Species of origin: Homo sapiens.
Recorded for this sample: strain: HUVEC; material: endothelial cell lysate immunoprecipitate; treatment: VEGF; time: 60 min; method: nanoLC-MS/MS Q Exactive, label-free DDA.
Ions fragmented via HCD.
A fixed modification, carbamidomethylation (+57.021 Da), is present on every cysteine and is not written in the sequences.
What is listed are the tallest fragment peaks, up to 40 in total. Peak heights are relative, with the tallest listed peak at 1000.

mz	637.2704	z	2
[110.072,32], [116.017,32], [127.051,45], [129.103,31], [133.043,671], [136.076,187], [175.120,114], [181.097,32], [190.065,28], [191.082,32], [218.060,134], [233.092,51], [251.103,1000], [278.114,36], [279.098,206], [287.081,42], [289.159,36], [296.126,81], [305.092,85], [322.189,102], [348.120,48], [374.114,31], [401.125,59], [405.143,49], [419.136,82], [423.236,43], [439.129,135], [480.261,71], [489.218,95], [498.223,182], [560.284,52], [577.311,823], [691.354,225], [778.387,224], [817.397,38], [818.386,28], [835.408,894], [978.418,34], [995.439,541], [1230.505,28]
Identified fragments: 133.043 -> C(cam) immonium | 136.076 -> Y immonium | 175.120 -> y1 | 190.065 -> int. CG-CO | 218.060 -> int. CG | 251.103 -> a2 | 279.098 -> b2 | 287.081 -> int. CGS-H2O | 289.159 -> y5++ | 305.092 -> int. CGS | 322.189 -> y2 | 419.136 -> int. CGSN | 423.236 -> y3 | 439.129 -> b3 | 480.261 -> y4 | 489.218 -> y9-H2O++ | 498.223 -> y9++ | 560.284 -> y5-NH3 | 577.311 -> y5 | 691.354 -> y6 | 778.387 -> y7 | 817.397 -> y8-H2O | 818.386 -> y8-NH3 | 835.408 -> y8 | 978.418 -> y9-NH3 | 995.439 -> y9
Top candidate: DYCGSNPGTFR - almost certain, 99%
PTMs: only the fixed ones; Calculated monoisotopic mass: 1272.5193 Da; Matched intensity: 91%; Backbone bonds with an ion: 9 of 10; Species: Homo sapiens; Stretches of unproven order: D1-Y2